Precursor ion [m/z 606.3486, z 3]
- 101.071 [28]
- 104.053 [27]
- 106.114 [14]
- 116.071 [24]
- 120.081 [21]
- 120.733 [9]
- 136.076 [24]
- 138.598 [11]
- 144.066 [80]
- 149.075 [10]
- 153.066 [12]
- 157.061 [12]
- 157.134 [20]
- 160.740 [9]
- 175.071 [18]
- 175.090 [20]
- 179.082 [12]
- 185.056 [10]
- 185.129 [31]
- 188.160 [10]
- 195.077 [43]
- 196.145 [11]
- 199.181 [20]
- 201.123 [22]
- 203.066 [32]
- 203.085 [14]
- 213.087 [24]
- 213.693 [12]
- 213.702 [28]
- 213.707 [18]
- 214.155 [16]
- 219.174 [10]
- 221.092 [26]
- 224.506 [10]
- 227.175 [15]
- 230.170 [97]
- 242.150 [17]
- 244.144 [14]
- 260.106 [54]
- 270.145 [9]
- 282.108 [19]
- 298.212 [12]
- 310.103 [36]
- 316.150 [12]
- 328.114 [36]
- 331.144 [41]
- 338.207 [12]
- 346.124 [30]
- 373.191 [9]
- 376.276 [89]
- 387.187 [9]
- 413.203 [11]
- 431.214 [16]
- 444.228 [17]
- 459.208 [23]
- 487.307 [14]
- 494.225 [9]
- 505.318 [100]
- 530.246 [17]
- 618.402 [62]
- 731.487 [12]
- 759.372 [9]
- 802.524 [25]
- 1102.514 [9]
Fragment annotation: y1 at 376.276, y2 at 505.318, y3 at 618.402, y4 at 731.487, y5 at 802.524, b1 at 144.066, b3 at 346.124, b4 at 459.208, b5 at 530.246, y2-18 at 487.307, b2-18 at 213.087, b3-18 at 328.114, a1 at 116.071, a4 at 431.214, internal-LIA at 298.212, internal-SDI at 316.150, internal-AMQ at 331.144, internal-MQL at 373.191, internal-SDIA at 387.187, internal-IAMQ at 444.228, imm(Q) at 101.071, imm(M) at 104.053, whole tag at 230.170
Assignment: (ac)-TSDIAMQLIAILEK(tmt) (prob. 99%)
Modified residues: acetylation on the N-terminus and a TMT 6/10/11-plex tag on K14; Formula: C78[13C]4H142N17[15N]O25S; Monoisotopic mass: 1816.0219 Da; Bond coverage: 9 of 13; Protein match: Importin subunit beta (Fs(2)Ket, O18388); Species: Drosophila melanogaster

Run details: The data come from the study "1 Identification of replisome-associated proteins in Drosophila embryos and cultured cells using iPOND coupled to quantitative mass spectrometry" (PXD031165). Biological source: Drosophila melanogaster. EdU pulse (about 10 min) or thymidine chase (30 min), formaldehyde fixation, click biotinylation, streptavidin capture; trypsin digestion, TMT10plex labelling, MudPIT LC-MS/MS on Exploris 480 (embryos) or Q Exactive HF (S2 cells), Proteome Discoverer search results. The protein sample was treated with trypsin for digestion. Fragmented using HCD.